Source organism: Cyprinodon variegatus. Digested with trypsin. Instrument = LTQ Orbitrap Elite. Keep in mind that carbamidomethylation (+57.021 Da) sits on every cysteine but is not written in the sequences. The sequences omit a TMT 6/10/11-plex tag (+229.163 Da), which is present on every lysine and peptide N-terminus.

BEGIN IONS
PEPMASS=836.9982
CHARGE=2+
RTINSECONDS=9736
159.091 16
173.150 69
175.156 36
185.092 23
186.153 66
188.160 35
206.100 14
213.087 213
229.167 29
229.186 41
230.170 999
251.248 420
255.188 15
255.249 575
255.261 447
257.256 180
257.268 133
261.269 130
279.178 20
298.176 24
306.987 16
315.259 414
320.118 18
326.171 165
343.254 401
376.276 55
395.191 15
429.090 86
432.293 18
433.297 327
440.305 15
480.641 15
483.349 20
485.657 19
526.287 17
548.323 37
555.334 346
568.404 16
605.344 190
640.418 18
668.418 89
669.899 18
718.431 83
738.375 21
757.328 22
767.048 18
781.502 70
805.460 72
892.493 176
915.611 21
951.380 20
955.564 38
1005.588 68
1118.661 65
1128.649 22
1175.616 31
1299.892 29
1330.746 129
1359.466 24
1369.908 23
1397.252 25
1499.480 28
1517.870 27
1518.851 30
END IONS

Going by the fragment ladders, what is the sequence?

Precursor record: m/z 836.9982 | charge 2+ | neutral mass 1671.982 Da.

y series, reading in from the C-terminus, initial value water plus a proton (19.018):
y1 376.276: +357.258 = K(+229.16)
y2 433.297: +57.021 = G
y3 548.323: +115.026 = D
y4 605.344: +57.021 = G
y5 718.431: +113.087 = L/I
y6 805.460: +87.029 = S
y7 892.493: +87.033 = S
y9 1118.661: +226.168 = tentatively L/I + L/I
y11 1330.746: +212.085 = possibly D + P (order not shown)
Gap from the last y ion to MH+: 342.24 = L/I with the terminal +229.16

In the b series, reading runs from the N-terminus and begins at a proton (1.007):
b1 343.254: +342.247 = L/I with the terminal +229.16
b2 440.305: +97.051 = P
b3 555.334: +115.029 = D
b4 668.418: +113.084 = L/I
b5 781.502: +113.084 = L/I
b7 955.564: +174.062 = tentatively S + S

LPDILSSIGDGK matches; calculated mass 1671.981 Da. The ladders do not distinguish L from I.

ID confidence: 99%
Ions assigned:
- 376.276: y1
- 433.297: y2
- 548.323: y3
- 605.344: y4
- 718.431: y5
- 805.460: y6
- 892.493: y7
- 1118.661: y9
- 1330.746: y11
- 343.254: b1
- 440.305: b2
- 555.334: b3
- 668.418: b4
- 781.502: b5
- 955.564: b7
- 315.259: a1
- 326.171: internal PDI
- 526.287: internal PDILS
- 230.170: tag ion